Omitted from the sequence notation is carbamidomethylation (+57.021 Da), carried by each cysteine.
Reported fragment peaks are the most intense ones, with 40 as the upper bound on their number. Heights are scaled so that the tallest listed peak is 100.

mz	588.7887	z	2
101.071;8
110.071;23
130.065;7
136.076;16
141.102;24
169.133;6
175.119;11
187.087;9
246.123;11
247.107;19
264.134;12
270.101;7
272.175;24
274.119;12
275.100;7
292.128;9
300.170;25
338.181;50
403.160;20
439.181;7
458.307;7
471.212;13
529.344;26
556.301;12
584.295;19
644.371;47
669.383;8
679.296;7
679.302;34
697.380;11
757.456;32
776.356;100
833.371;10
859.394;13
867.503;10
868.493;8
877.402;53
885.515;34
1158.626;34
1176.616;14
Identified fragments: {"y1 +R": 175.12, "y2 +Y": 338.18, "y5 +PED": 679.30, "y6 +P": 776.36, "y7 +T": 877.40, "b2 +LW": 300.17, "y7-H2O": 859.39, "a2": 272.18, "int. PPED": 439.18, "imm. Y": 136.08}
Putative peptide: LWTPPEDYR
Posterior probability: 99%
Calculated mass: 1175.5611 Da
Mass error: +1.5 ppm
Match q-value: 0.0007
Precursor neutral mass: 1175.563 Da
Stretches of unproven order: L1-W2, P5-D7

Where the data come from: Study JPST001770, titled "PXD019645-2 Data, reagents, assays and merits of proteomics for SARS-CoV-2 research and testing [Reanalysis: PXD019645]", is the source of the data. Digestion: trypsin. MS/MS acquired on Orbitrap Fusion Lumos.